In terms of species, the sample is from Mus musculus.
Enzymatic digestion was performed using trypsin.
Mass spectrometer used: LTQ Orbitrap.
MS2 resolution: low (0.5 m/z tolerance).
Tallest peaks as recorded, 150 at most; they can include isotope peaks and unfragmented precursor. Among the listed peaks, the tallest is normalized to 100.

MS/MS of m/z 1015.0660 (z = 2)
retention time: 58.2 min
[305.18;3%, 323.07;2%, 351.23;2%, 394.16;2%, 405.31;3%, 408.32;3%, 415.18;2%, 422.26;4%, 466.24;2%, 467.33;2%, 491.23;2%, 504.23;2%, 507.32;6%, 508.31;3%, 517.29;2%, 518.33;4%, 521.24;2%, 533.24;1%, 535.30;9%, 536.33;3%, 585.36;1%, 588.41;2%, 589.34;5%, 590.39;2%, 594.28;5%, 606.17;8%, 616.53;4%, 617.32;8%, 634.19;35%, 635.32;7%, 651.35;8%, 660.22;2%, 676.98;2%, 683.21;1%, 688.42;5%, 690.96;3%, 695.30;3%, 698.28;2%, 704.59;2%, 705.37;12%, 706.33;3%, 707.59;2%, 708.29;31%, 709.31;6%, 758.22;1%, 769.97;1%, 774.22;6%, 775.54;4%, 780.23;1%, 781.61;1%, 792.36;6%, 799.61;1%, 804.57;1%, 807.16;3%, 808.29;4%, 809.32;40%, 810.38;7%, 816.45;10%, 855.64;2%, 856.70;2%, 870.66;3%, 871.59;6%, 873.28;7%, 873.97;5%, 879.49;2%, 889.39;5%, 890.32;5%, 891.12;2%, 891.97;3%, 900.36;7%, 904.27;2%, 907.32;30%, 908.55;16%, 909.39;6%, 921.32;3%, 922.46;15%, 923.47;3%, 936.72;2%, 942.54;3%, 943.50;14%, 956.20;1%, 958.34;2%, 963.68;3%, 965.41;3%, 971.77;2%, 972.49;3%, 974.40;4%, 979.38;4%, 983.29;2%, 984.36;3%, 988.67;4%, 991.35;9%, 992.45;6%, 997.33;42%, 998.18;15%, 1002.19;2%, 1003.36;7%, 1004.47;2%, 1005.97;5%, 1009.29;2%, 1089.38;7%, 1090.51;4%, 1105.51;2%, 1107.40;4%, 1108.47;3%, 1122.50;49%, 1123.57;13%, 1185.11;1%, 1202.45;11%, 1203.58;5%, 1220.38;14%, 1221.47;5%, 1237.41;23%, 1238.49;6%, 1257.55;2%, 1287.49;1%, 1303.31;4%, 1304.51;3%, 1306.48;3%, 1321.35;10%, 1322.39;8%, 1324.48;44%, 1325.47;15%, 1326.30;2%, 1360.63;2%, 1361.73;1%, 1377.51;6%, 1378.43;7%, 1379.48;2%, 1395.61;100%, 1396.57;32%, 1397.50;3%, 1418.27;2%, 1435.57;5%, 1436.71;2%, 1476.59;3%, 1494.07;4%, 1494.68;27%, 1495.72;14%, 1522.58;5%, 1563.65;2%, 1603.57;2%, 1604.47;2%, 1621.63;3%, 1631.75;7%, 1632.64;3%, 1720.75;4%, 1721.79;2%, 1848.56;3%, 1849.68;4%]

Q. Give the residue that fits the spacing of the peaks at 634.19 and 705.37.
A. The observed gap, 71.18, agrees with the residue mass of alanine (A), 71.04.

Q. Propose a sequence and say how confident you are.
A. LVANHVASDISLTGGSVVQR[+6.0201]
Estimated probability: 99%

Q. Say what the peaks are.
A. [(535.30, "b5"), (536.33, "b5 iso1"), (594.28, "y5"), (606.17, "a6"), (617.32, "b6-NH3"), (634.19, "b6"), (635.32, "b6 iso1"), (651.35, "y6"), (705.37, "b7"), (706.33, "b7 iso1"), (708.29, "y7"), (709.31, "y7 iso1"), (774.22, "b8-H2O"), (809.32, "y8"), (810.38, "y8 iso1"), (816.45, "y16^2"), (873.28, "y17^2"), (889.39, "b9-H2O"), (890.32, "b9-NH3"), (891.12, "b9-NH3 iso1"), (907.32, "b9"), (922.46, "y9"), (923.47, "y9 iso1"), (958.34, "y19^2"), (991.35, "y10-H2O"), (1003.36, "b10-NH3"), (1004.47, "b10-NH3 iso1"), (1089.38, "b11-H2O"), (1105.51, "y11-NH3"), (1107.40, "b11"), (1108.47, "b11 iso1"), (1122.50, "y11"), (1123.57, "y11 iso1"), (1202.45, "b12-H2O"), (1220.38, "b12 or y12-NH3"), (1237.41, "y12"), (1238.49, "y12 iso1"), (1306.48, "y13-H2O"), (1324.48, "y13"), (1325.47, "y13 iso1"), (1360.63, "b14-H2O"), (1361.73, "b14-H2O iso1"), (1377.51, "y14-H2O"), (1395.61, "y14"), (1396.57, "y14 iso1"), (1435.57, "b15"), (1436.71, "b15 iso1"), (1476.59, "y15-H2O"), (1494.68, "y15"), (1495.72, "y15 iso1"), (1522.58, "b16"), (1621.63, "b17"), (1631.75, "y16"), (1632.64, "y16 iso1"), (1720.75, "b18"), (1721.79, "b18 iso1")]

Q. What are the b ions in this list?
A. b5, b6, b7, b9, b11, b15, b16, b17 and b18.

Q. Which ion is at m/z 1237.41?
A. m/z 1237.41 is due to y12, that is, the last 12 residues (DISLTGGSVVQR), charge 1+.